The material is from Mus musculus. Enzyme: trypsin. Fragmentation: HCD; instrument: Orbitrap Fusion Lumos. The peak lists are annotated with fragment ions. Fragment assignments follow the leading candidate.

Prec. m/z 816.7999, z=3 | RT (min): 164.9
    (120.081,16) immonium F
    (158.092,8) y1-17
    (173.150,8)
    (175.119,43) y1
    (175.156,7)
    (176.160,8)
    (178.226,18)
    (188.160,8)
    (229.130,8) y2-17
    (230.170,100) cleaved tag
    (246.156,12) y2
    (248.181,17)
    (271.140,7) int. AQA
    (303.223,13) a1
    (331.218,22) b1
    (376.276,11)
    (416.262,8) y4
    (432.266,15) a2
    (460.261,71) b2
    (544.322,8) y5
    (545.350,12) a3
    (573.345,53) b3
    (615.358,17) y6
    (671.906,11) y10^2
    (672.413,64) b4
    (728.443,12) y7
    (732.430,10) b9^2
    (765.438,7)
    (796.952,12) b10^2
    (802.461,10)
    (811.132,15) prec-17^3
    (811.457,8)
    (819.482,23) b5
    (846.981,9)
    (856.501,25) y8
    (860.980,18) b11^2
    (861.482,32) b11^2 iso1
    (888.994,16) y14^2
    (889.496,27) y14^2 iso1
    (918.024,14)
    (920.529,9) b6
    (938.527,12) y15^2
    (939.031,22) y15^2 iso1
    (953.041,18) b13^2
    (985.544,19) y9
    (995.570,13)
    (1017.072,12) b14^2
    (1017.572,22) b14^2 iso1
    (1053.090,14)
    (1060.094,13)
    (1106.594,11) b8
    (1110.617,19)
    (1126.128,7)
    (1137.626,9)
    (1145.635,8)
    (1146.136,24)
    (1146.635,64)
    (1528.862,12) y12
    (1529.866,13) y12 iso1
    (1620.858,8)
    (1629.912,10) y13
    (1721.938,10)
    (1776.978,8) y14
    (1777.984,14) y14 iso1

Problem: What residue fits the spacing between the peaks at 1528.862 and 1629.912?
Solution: Between the peaks lies a gap of 101.050, matching threonine (T), for which the residue mass is 101.048.

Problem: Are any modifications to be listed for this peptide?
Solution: Yes, report a TMT 6/10/11-plex tag on the N-terminus and a TMT 6/10/11-plex tag on K9.

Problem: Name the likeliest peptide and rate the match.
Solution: (+229.16)-TEIVFTGEK(+229.16)EQLAQAVAR
P(correct): 0.99
Also possible: n/a